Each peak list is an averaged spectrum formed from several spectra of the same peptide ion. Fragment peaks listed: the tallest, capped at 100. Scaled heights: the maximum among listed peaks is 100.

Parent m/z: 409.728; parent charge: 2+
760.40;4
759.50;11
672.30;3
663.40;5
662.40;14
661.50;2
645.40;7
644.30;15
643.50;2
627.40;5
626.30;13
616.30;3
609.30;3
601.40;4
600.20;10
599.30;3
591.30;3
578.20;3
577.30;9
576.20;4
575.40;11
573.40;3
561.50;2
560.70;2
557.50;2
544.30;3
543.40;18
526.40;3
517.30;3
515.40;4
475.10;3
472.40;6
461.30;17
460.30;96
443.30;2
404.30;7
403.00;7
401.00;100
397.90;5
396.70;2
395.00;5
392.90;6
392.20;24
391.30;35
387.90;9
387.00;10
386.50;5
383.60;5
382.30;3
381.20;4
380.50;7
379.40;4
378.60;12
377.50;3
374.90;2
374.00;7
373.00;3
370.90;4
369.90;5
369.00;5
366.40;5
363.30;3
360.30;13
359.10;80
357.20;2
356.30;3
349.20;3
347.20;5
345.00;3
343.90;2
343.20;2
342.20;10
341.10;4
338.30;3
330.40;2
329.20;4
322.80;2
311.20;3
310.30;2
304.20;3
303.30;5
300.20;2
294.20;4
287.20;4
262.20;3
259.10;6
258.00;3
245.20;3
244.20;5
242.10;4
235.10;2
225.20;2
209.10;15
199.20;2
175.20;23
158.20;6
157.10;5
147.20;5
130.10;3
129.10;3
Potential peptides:
  RSDIATR, probability 0.99
Formula: C32H59N13O12
Explained intensity: 51%
Protein match: Curved DNA-binding protein (cdb4, Q09184)
Residues: 242-248
Stretches of unproven order: none
Peak assignments: 175.20 = y1, 244.20 = b2, 329.20 = y3-18, 342.20 = b3-17, 347.20 = y3, 359.10 = b3, 360.30 = b3 iso1, 401.00 = p-18^2, 460.30 = y4, 461.30 = y4 iso1, 543.40 = b5, 544.30 = b5 iso1, 575.40 = y5, 626.30 = b6-18, 644.30 = b6, 662.40 = y6, 663.40 = y6 iso1

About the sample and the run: The sample derives from Schizosaccharomyces pombe. Ion dissociation was performed by CID. MS2 resolution: low (0.5 m/z tolerance).